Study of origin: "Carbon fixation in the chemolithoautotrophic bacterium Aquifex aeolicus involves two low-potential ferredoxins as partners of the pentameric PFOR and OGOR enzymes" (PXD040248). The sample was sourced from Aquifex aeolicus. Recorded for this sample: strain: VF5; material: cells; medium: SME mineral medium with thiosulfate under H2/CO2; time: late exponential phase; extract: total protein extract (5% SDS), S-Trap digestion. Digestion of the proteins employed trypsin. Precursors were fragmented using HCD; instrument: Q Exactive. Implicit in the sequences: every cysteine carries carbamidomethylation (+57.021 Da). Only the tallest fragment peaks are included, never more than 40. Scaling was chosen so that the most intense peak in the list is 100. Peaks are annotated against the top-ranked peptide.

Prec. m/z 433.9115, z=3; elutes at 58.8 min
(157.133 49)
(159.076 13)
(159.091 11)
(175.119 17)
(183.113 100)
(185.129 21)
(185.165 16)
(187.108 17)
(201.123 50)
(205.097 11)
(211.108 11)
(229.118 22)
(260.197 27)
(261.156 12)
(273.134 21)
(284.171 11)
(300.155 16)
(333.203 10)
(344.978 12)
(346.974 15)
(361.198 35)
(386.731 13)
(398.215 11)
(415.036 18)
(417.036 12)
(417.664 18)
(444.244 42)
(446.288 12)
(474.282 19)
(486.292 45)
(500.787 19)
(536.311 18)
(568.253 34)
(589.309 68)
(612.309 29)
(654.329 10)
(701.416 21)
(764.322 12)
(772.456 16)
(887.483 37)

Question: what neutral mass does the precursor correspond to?
The value is 1298.713 Da, the product of (m/z − 1.00728) and 3.

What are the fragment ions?
y2 +IK (260.20); y4 +PE (486.29); y6 +SK (701.42); y7 +A (772.46); y7 2+ (386.73); y8 +D (887.48); y8 2+ (444.24); y9 2+ +L (500.79); y10 2+ +A (536.31); b2 +EV (229.12); b3 +A (300.16); b2-H2O (211.11); a2 (201.12)

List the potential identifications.
EVALDASKPEIK
Estimated confidence: 99%
Lower-ranked matches: none close

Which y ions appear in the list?
y2, y4, y6, y7, y8, y9 and y10.

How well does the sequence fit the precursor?
Error in ppm: +3.4 (calculated m/z 433.9100).

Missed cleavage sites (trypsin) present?
The peptide contains none.

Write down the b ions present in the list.
b2 and b3.